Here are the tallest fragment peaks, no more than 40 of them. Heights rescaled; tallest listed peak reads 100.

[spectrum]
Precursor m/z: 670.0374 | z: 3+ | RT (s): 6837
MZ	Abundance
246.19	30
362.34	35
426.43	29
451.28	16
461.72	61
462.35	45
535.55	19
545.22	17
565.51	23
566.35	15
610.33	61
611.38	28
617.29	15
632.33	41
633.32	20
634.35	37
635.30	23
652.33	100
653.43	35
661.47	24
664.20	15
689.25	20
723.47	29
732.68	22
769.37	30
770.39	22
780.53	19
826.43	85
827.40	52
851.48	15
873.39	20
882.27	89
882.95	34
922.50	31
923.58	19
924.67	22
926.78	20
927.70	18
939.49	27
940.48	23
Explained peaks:
- 246.19: y2
- 426.43: b5²⁺
- 545.22: y5
- 610.33: b3
- 611.38: b3 M+1
- 632.33: y6
- 633.32: y6 M+1
- 664.20: prec-H2O³⁺
- 689.25: b10²⁺
- 723.47: b4
- 732.68: b11²⁺
- 769.37: y7
- 826.43: y8
- 827.40: y8 M+1
- 851.48: b5
- 882.27: b14²⁺
- 922.50: b6
- 923.58: b6 M+1
- 939.49: y9
ID: [+304.2071]-SAFLQAFLGHSLGEAR - 99%
Modified residues: a TMTpro tag on the N-terminus | Molecular formula: C85[13C]7H143N23[15N]2O25 | Matched intensity: 51% | Bonds covered: 10 of 15 | Protein: Mitochondrial Rho GTPase 2 (Rhot2, Q7TSA0) | Location: 431-446 | Species: Rattus norvegicus | Residues the ladder does not order: S1-F3, L12-E14, A15-R16

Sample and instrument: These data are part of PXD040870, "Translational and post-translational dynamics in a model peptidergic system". Source species: Rattus norvegicus. The sample: strain: Sprague Dawley; material: supraoptic nucleus (neuronal cell bodies); group: treatments mixed within TMT plex: control and 48 h water deprivation; fraction: 13. Protein digestion was performed with trypsin. Acquisition: CID on Orbitrap Fusion Lumos. Fragment m/z values are accurate only to about 0.5.